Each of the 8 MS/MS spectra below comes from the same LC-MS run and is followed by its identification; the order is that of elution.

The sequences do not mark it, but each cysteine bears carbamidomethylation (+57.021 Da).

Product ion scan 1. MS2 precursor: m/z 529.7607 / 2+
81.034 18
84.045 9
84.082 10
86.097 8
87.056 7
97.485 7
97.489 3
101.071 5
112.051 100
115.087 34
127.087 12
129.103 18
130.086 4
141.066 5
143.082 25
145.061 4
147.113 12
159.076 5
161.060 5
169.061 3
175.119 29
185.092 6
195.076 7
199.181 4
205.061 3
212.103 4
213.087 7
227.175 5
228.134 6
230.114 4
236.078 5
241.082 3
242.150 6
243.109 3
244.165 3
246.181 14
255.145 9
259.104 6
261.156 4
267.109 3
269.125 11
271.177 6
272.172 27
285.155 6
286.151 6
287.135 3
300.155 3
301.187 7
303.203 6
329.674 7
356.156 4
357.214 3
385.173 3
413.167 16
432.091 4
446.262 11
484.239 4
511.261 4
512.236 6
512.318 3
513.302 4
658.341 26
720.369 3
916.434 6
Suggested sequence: AASGNPDAEVK
Estimated probability: 0.99
Elemental formula: C43H71N13O18; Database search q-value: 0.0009; Neutral mass: 1057.507 Da
Matched peaks:
imm. E-H2O 84.045
imm. K-NH3 84.082
imm. N 87.056
a2 115.087
y1-H2O 129.103
y1-NH3 130.086
b2 143.082
y1 147.113
b3-H2O 212.103
b3 230.114
y2 246.181
int SGN 259.104
b4-H2O 269.125
b4 287.135
int AEV 300.155
y6²⁺ 329.674
int SGNP 356.156
y3-H2O 357.214
int PDAE 413.167
y4 446.262
int PDAEV 512.236
y6 658.341
y9 916.434

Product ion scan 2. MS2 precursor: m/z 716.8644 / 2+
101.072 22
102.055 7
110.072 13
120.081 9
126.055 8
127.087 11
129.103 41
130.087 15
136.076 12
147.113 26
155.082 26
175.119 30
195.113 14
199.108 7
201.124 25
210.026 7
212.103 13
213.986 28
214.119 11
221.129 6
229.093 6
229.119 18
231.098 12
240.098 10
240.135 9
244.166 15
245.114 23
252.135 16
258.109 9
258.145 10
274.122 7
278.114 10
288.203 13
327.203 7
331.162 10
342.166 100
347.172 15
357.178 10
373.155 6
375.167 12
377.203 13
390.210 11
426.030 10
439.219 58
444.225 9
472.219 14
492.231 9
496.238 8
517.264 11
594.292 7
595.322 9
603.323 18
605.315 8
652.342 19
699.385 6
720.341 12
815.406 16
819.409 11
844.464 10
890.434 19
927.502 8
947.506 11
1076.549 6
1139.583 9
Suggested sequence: VEQEKVDLDTEK
Estimated probability: 0.99
Elemental formula: C60H101N15O25; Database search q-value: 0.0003; Neutral mass: 1431.714 Da
Matched peaks:
imm. Q 101.072
imm. E 102.055
y1-H2O 129.103
y1-NH3 130.087
y1 147.113
a2 201.124
b2 229.119
y2-H2O 258.145
b3 357.178
y3 377.203
y4 492.231
y10-NH3²⁺ 594.292
y5 605.315
y6 720.341
y7 819.409
y8 947.506
y9 1076.549

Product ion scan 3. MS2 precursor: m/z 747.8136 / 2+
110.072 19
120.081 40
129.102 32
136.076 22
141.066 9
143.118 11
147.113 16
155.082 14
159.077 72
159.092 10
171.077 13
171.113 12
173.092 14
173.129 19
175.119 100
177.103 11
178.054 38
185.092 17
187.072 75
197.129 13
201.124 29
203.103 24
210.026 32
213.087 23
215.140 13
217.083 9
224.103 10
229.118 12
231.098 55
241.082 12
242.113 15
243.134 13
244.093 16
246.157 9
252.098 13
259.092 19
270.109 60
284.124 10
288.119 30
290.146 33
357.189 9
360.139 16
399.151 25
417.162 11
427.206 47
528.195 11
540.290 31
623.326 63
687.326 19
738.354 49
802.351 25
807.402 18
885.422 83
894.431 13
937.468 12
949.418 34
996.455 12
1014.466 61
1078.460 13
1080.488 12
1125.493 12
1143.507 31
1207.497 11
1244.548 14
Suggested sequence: DATEEFDM[Oxidation]LHDR
Estimated probability: 0.99
Elemental formula: C61H91N17O25S; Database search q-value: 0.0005; Neutral mass: 1493.613 Da
Matched peaks:
imm. H 110.072
imm. F 120.081
int AT-H2O 155.082
a2 159.077
int AT 173.092
y1 175.119
b2 187.072
int TE-CO 203.103
int TE-H2O 213.087
int TE 231.098
int EE-H2O 241.082
int EE 259.092
b3-H2O 270.109
b3 288.119
y2 290.146
int TEE 360.139
b4-H2O 399.151
b4 417.162
y3 427.206
b5-H2O 528.195
y4 540.290
y5-CH4SO 623.326
y5 687.326
y6-CH4SO 738.354
y6 802.351
y7-CH4SO 885.422
y7 949.418
y8-CH4SO 1014.466
y8 1078.460
y9-CH4SO 1143.507
y9 1207.497
y10-CH4SO 1244.548

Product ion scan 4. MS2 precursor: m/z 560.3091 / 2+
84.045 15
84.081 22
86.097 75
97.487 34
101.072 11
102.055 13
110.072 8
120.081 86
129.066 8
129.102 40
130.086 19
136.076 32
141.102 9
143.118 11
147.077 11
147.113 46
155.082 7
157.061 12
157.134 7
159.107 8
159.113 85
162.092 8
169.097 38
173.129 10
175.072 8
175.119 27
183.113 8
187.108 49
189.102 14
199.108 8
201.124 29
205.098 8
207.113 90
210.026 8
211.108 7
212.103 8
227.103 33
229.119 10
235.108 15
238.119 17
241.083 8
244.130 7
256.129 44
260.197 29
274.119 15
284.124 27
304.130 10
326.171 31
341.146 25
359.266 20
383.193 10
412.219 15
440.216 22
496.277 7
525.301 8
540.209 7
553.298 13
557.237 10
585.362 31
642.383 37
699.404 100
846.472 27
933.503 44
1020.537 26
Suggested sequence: VSSFGGPEVLK
Estimated probability: 0.99
Elemental formula: C51H82N12O16; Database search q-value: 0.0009; Neutral mass: 1118.604 Da
Matched peaks:
imm. E-H2O 84.045
imm. K-NH3 84.081
imm. L/I 86.097
imm. E 102.055
imm. F 120.081
y1-H2O 129.102
y1-NH3 130.086
int SS-CO 147.077
y1 147.113
int GP 155.082
int SS-H2O 157.061
a2 159.113
b2-H2O 169.097
int SS 175.072
b2 187.108
int PE-CO 199.108
int EV-CO 201.124
int FG 205.098
int SF-CO 207.113
int EV-H2O 211.108
int GGP 212.103
int PE 227.103
int EV 229.119
int SF 235.108
b3-H2O 256.129
y2 260.197
int GPE 284.124
int PEV 326.171
int GGPE 341.146
y3 359.266
int GPEV 383.193
y5 585.362
y6 642.383
y7 699.404
y8 846.472
y9 933.503
y10 1020.537

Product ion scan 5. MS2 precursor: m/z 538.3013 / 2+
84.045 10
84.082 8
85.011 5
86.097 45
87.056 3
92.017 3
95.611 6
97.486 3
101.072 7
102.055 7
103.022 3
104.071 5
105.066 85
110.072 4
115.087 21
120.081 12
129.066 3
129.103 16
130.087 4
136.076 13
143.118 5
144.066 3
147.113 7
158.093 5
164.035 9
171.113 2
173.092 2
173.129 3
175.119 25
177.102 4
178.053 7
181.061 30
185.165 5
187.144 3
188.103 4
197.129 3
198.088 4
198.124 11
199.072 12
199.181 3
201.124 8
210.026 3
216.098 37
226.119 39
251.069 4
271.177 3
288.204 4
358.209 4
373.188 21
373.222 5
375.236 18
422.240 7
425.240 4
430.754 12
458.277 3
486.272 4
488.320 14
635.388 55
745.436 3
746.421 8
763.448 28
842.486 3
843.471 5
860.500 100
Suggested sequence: SQPQFISLR
Estimated probability: 0.99
Elemental formula: C48H78N14O14; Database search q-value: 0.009; Neutral mass: 1074.588 Da
Matched peaks:
imm. Q-NH3 84.045
imm. L/I 86.097
imm. Q 101.072
imm. F 120.081
y1-NH3 158.093
int IS-CO 173.129
y1 175.119
a2 188.103
b2-H2O 198.088
int QP-CO 198.124
b2-NH3 199.072
int IS 201.124
b2 216.098
int QP 226.119
y2-NH3 271.177
y2 288.204
y3-NH3 358.209
int PQF 373.188
y6-H2O²⁺ 373.222
y3 375.236
y7-NH3²⁺ 422.240
y7²⁺ 430.754
y8-NH3²⁺ 486.272
y4 488.320
y5 635.388
y6-H2O 745.436
y6-NH3 746.421
y6 763.448
y7-H2O 842.486
y7-NH3 843.471
y7 860.500

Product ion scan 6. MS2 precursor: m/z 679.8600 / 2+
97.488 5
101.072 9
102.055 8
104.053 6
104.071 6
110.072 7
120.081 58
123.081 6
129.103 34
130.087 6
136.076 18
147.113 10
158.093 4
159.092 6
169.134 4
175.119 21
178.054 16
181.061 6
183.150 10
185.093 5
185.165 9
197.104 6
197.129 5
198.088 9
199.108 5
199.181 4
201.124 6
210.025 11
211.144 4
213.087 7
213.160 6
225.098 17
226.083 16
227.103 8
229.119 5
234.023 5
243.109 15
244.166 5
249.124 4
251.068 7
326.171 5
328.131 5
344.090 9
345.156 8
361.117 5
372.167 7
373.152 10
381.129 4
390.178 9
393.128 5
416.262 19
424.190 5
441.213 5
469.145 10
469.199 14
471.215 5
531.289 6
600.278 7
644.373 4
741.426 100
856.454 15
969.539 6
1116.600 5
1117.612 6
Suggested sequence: QNFLDPLDQLR
Estimated probability: 0.99
Elemental formula: C60H95N17O19; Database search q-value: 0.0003; Neutral mass: 1357.705 Da
Matched peaks:
a1 101.072
imm. F 120.081
y1-NH3 158.093
y1 175.119
int PL-CO 183.150
int DP-CO 185.093
int LD-CO 201.124
int PL 211.144
int DP 213.087
b2-H2O 225.098
b2-NH3 226.083
int LD 229.119
b2 243.109
int LDP 326.171
b3-H2O 372.167
b3-NH3 373.152
b3 390.178
y3 416.262
y4 531.289
b5-H2O 600.278
y5 644.373
y6 741.426
y7 856.454
y8 969.539
y9 1116.600
y9 iso1 1117.612

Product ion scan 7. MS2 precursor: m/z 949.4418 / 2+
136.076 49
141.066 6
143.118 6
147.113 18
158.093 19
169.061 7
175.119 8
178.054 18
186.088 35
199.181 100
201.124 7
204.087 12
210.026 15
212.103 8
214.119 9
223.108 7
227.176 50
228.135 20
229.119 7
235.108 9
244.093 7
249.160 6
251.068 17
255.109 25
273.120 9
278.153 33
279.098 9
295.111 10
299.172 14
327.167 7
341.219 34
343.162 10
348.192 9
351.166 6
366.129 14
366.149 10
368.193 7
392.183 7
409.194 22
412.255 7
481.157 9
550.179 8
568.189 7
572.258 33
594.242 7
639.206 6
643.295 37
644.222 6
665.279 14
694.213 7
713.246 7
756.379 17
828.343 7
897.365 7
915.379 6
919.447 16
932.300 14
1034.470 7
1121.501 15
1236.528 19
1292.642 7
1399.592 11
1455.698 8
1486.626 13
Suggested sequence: LINASYDSDYLAYMMK
Estimated probability: 0.99
Elemental formula: C85H128N18O27S2; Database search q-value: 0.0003; Neutral mass: 1896.869 Da
Matched peaks:
imm. Y 136.076
y1 147.113
int NA-CO 158.093
int NA 186.088
a2 199.181
b2 227.176
int IN 228.135
int AY 235.108
int NAS-H2O 255.109
int NAS 273.120
y2 278.153
int YD 279.098
int YM 295.111
int INA 299.172
b3 341.219
int YLA 348.192
int SYD 366.129
int AYM 366.149
int DYL 392.183
y3 409.194
b4 412.255
int YDSD 481.157
y4 572.258
y5 643.295
y6 756.379
y7 919.447
y8 1034.470
y9 1121.501
y10 1236.528
y11 1399.592
y12 1486.626

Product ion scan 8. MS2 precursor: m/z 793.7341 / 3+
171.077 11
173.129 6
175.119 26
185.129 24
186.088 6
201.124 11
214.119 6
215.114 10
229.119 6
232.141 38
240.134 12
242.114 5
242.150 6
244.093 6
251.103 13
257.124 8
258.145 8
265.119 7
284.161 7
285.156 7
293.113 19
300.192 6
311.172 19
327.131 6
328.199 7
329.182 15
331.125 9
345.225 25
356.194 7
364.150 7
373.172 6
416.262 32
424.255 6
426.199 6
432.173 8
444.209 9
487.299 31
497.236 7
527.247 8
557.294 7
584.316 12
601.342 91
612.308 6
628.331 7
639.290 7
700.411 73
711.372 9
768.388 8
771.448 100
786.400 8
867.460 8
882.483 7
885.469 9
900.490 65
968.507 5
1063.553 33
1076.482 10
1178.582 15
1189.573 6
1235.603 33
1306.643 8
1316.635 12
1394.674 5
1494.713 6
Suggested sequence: AIGSIDASGVTSAADYEAVNAAIGR
Estimated probability: 0.99
Elemental formula: C100H163N29O38; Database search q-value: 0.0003; Neutral mass: 2378.180 Da
Matched peaks:
int SI-CO 173.129
y1 175.119
b2 185.129
int NA 186.088
int SI 201.124
int VN 214.119
y2-NH3 215.114
int ID 229.119
y2 232.141
int IGS-H2O 240.134
b3 242.150
int NAA 257.124
int IGS 258.145
int YE-CO 265.119
int AVN 285.156
int YE 293.113
b4-H2O 311.172
y3-NH3 328.199
b4 329.182
int DASG 331.125
y3 345.225
int AVNA 356.194
int YEA 364.150
int GSID 373.172
y4 416.262
b5-H2O 424.255
y5 487.299
b6 557.294
y6-NH3 584.316
y6 601.342
b7 628.331
y7 700.411
y8 771.448
y9-H2O 882.483
y9 900.490
y10 1063.553
y11 1178.582
b15 1316.635

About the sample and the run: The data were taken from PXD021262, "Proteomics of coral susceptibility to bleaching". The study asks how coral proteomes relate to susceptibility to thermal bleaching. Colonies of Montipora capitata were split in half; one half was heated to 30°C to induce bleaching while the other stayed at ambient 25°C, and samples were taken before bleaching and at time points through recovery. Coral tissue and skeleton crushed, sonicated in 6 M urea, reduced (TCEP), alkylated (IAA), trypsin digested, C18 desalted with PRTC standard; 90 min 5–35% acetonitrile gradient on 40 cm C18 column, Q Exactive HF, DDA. Experimental condition: organism: Montipora capitata; material: coral tissue and skeletal matrix. Proteolytic enzyme: trypsin. Dissociation method: HCD.